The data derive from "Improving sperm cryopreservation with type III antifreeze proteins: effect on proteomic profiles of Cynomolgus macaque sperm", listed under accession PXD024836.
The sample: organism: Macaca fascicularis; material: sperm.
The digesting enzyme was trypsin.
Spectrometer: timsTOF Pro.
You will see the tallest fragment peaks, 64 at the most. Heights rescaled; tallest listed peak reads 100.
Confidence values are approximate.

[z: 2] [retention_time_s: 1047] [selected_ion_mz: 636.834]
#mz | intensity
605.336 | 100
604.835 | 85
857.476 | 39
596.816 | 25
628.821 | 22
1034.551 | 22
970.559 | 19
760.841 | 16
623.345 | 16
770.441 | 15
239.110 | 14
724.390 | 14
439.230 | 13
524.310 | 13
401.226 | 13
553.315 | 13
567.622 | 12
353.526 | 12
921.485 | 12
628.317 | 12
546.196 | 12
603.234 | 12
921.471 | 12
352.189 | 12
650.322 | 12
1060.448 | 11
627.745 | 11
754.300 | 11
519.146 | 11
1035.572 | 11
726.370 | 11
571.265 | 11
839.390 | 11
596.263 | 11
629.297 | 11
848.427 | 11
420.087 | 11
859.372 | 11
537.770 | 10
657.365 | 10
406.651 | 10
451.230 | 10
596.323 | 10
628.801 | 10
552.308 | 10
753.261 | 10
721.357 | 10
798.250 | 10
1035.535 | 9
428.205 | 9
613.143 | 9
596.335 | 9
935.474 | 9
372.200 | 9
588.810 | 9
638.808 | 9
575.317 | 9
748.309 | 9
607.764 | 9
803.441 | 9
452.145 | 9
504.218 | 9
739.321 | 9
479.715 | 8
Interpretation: unknown
Observed mass: 1271.653 Da